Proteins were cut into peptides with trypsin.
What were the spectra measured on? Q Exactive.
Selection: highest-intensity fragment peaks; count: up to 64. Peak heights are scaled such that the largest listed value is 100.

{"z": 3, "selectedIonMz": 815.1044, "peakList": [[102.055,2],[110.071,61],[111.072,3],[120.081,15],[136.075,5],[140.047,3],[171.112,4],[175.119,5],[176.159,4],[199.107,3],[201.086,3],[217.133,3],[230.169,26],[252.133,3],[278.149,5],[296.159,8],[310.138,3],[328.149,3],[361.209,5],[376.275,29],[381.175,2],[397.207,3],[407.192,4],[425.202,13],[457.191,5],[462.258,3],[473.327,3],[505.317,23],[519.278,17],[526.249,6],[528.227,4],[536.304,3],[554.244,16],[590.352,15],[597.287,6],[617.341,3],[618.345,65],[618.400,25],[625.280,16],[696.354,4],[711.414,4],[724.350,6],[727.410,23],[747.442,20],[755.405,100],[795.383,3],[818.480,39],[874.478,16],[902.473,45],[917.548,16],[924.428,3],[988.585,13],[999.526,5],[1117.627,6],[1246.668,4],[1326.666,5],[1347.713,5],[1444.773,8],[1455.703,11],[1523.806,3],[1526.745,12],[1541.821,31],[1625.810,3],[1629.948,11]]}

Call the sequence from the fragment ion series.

Precursor (3+) at m/z 815.1044: neutral mass 2442.291 Da.

Series: y; read from: C-terminus; start: water plus a proton (19.018):
y1 376.275: +357.257 = K(+229.16)
y2 505.317: +129.042 = E
y3 618.400: +113.083 = L/I
y4 747.442: +129.042 = E
y5 818.480: +71.038 = A
y6 917.548: +99.068 = V
y7 988.585: +71.037 = A
y8 1117.627: +129.042 = E
y9 1246.668: +129.041 = E
y10 1347.713: +101.045 = T
y11 1444.773: +97.060 = P
y12 1541.821: +97.048 = P
Going from the last y ion to the whole peptide (MH+): 901.48 = a gap that this step does not resolve

b series from the N-terminal end, starting value H+ (1.007):
b1 361.209: +360.202 = M with the terminal +229.16
b2 462.258: +101.049 = T
b3 519.278: +57.020 = G
b4 618.345: +99.067 = V
b5 755.405: +137.060 = H
b6 902.473: +147.068 = F
b7 999.526: +97.053 = P
b? 1326.666: +327.140 = a gap that this step does not resolve
b? 1455.703: +129.037 = E
b? 1526.745: +71.042 = A
b? 1625.810: +99.065 = V

The peptide comes out as [TMT6plex]-MTGVHFPPTEEAVAELEK[TMT6plex], calculated mass 2442.287 Da. Note that the steps do not separate L from I.

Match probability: 99%
Peak identities: 102.06 = immonium E, 110.07 = immonium H, 120.08 = immonium F, 171.11 = int. AV, 199.11 = int. PT, 201.09 = int. EA, 230.17 = intact tag, 278.15 = int. PPT-H2O, 296.16 = int. PPT, 310.14 = int. PTE-H2O, 328.15 = int. PTE, 361.21 = b(1), 376.28 = y(1), 425.20 = int. PPTE, 457.19 = int. PTEE, 462.26 = b(2), 505.32 = y(2), 519.28 = b(3), 528.23 = int. PTEEA, 554.24 = int. PPTEE, 590.35 = a(4), 618.35 = b(4), 618.40 = y(3), 625.28 = int. PPTEEA, 727.41 = a(5), 747.44 = y(4), 755.41 = b(5), 818.48 = y(5), 874.48 = a(6), 902.47 = b(6), 917.55 = y(6), 988.59 = y(7), 999.53 = b(7), 1117.63 = y(8), 1246.67 = y(9), 1326.67 = b(10), 1347.71 = y(10), 1444.77 = y(11), 1455.70 = b(11), 1523.81 = y(12)-H2O, 1526.75 = b(12), 1541.82 = y(12), 1625.81 = b(13)